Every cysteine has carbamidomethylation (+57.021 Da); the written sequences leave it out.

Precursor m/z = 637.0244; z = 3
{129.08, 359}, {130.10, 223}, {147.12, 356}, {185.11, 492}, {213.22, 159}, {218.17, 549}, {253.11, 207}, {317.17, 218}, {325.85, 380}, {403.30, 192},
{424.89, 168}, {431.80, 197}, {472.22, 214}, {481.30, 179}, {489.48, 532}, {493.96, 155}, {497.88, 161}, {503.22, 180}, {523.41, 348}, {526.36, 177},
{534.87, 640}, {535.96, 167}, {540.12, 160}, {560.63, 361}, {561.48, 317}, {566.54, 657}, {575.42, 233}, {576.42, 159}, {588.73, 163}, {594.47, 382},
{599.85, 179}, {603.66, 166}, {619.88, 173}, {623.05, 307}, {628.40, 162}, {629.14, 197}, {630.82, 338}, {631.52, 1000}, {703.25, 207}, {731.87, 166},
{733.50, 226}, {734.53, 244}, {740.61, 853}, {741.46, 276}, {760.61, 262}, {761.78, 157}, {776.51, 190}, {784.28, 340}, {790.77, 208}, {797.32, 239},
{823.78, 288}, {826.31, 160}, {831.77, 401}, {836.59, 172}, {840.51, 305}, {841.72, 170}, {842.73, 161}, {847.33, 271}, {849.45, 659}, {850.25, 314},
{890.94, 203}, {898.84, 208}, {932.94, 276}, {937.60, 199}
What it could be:
- LVHRLDKDTAGCLIVAK - good
Elemental formula: C83H145N25O24S
Monoisotopic mass: 1908.0615 Da
Precursor mass error: -5.3 ppm
Share of listed intensity explained: 42%
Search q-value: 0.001
Observed mass: 1908.051 Da
Fragment ions:
147.12: y1
185.11: a2
213.22: b2
218.17: y2
317.17: y3
403.30: b11^3
489.48: b8^2
540.12: b9^2
566.54: y15^3 or b10-H2O^2
575.42: b10^2
588.73: y11^2 or b16^3
631.52: precursor-H2O^3
734.53: b6
740.61: b13^2
760.61: y7
761.78: y7 iso1
797.32: b14^2
831.77: y8
849.45: y15^2
898.84: y16^2

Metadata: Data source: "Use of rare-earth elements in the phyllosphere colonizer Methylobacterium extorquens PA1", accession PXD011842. Organism of origin: Methylorubrum extorquens PA1. Sample conditions: strain: PA1; material: bacterial cells. Digestion: trypsin. Run on Orbitrap Fusion, fragmented with HCD. Fragments were measured at unit resolution, so match them within 0.5 m/z.